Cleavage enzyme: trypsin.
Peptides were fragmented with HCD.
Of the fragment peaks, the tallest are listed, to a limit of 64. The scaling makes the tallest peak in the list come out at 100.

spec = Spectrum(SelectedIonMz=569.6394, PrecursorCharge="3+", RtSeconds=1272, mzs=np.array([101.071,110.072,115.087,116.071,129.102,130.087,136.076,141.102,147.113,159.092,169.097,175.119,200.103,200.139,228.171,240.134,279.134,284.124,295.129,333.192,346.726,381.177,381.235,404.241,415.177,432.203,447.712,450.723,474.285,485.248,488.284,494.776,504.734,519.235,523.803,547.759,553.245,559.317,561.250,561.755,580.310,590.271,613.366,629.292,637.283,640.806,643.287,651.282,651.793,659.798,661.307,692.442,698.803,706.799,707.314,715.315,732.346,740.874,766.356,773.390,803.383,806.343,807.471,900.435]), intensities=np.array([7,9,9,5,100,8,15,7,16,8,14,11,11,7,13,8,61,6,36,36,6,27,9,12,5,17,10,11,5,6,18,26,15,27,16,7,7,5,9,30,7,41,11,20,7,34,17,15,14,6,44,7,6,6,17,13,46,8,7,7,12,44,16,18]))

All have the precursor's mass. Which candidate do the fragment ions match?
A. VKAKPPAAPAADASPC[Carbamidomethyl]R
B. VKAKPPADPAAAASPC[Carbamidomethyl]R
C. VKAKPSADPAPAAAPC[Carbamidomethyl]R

Candidate B. Matched b and y ions: 9 for A, 18 for B and 4 for C.

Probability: 99%
Peak identities: 141.102 = b3-H2O++; 175.119 = y1+; 228.171 = b2+; 240.134 = int PAA; 284.124 = int PAD; 346.726 = b7++; 381.177 = int PPAD; 404.241 = b8++; 415.177 = y3-NH3+; 432.203 = y3+; 450.723 = y9++; 488.284 = b10++; 519.235 = y4+; 523.803 = b11++; 559.317 = b12++; 590.271 = y5+; 640.806 = y13++; 661.307 = y6+; 692.442 = b7+; 715.315 = y7-NH3+; 732.346 = y7+; 803.383 = y8+; 807.471 = b8+; 900.435 = y9+